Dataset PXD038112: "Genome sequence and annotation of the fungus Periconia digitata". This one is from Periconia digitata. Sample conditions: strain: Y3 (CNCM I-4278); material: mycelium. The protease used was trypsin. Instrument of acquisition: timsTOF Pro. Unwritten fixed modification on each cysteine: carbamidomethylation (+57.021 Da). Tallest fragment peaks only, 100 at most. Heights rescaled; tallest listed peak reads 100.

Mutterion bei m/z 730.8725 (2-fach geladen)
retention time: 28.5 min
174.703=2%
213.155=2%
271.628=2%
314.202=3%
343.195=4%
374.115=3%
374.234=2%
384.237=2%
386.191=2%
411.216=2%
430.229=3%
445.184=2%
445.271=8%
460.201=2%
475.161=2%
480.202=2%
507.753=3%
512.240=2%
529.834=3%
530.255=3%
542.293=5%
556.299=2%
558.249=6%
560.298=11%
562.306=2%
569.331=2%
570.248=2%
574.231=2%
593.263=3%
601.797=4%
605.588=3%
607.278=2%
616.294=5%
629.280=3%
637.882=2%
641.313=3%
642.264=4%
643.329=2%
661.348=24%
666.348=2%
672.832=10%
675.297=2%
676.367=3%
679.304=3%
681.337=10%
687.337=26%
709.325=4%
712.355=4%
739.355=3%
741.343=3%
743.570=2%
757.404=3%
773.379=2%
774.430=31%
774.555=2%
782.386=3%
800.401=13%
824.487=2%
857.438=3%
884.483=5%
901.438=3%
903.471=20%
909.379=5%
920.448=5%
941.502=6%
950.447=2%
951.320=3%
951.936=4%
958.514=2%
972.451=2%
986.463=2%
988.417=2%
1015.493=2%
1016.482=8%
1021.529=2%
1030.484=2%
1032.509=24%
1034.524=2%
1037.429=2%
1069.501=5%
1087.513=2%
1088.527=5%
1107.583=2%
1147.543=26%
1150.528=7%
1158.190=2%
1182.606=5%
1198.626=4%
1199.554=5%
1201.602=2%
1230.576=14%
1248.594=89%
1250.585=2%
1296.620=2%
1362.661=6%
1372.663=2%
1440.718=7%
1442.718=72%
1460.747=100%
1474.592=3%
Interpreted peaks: 374.234 -> y3, 445.271 -> y4, 560.298 -> y5, 661.348 -> y6, 774.430 -> y7, 903.471 -> y8, 1032.509 -> y9, 1147.543 -> y10, 1248.594 -> y11, 681.337 -> y12^2+, 213.155 -> b2, 314.202 -> b3, 800.401 -> b7, 901.438 -> b8, 1016.482 -> b9, 1087.513 -> b10, 542.293 -> y5-18, 643.329 -> y6-18, 757.404 -> y7-17, 1015.493 -> y9-17, 507.753 -> y9-18^2+, 1230.576 -> y11-18, 616.294 -> y11-17^2+, 672.832 -> y12-17^2+, 411.216 -> b4-18, 782.386 -> b7-18, 1069.501 -> b10-18, 1182.606 -> b11-18, 1296.620 -> b12-18, 374.115 -> int DEE, 475.161 -> int TDEE
Proposed peptide: VLTDEELTDAINK (confidence 99%)
PTMs: none
Formula: C62H105N15O25
Calculated monoisotopic mass: 1459.7406 Da
Error: -6.9 ppm
Matched intensity: 46%
Bonds covered: 10 of 12
Source protein: NAD-specific glutamate dehydrogenase (PDIGIT_LOCUS8272, A0A9W4XKQ0)
Observed mass: 1459.730 Da